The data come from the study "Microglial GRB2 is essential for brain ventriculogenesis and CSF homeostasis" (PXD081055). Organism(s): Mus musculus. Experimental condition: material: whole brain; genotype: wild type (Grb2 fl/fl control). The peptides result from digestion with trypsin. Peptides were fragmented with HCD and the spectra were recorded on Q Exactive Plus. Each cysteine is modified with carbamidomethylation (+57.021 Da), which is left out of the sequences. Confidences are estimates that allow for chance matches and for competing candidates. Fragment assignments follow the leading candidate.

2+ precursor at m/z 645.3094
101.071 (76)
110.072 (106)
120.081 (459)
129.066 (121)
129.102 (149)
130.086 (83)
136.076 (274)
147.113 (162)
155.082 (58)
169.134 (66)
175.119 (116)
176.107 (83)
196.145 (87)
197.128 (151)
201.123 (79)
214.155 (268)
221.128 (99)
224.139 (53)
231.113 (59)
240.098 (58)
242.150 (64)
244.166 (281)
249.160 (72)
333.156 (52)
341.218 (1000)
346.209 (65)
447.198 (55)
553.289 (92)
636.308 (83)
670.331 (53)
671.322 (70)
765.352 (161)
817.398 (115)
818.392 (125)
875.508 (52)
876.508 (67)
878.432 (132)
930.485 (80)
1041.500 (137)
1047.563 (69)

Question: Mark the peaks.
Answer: imm Q at 101.071; imm F at 120.081; imm Y at 136.076; y1 at 175.119; a2 at 221.128; b2-18 at 231.113; y5 at 636.308; y6 at 765.352; y7 at 878.432; y8 at 1041.500

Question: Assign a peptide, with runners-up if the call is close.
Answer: FTYLEQAFDR [0.99]

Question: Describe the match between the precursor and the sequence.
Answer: The m/z should be 645.3117 in theory, so the error is -3.5 ppm.